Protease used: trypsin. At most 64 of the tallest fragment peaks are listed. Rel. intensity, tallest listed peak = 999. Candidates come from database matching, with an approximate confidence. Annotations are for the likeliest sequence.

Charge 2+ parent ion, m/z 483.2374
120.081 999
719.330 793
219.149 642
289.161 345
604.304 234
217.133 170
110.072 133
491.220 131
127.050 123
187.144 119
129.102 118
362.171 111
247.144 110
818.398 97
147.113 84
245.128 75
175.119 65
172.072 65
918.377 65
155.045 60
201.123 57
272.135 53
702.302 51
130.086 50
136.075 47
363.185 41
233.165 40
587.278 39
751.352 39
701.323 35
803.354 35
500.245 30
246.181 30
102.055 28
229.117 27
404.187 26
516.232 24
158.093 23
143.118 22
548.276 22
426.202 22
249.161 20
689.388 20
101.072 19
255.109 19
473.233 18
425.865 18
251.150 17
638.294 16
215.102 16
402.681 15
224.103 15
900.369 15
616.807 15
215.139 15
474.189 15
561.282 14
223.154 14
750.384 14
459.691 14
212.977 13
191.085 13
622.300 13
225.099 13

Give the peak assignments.
175.119 (y1+), 289.161 (y2+), 404.187 (y3+), 491.220 (y4+), 604.304 (y5+), 719.330 (y6+), 818.398 (y7+), 247.144 (b2+), 362.171 (b3+), 158.093 (y1-NH3+), 272.135 (y2-NH3+), 474.189 (y4-NH3+), 587.278 (y5-NH3+), 701.323 (y6-H2O+), 702.302 (y6-NH3+), 219.149 (a2+), 201.123 (int(LS)), 215.102 (int(VD)), 229.117 (int(DL)), 120.081 (imm(F))

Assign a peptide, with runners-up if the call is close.
FVDLSDNR
Est. probability: 99%
Close rivals: n/a
Another precursor seems to contribute: GNPFLDSESHSEK, charge 3, m/z 482.89; its peaks: 147.113 (y1+), 172.072 (b2+), 363.185 (y3+), 500.245 (y4+), 803.354 (y7+), 918.377 (y8+)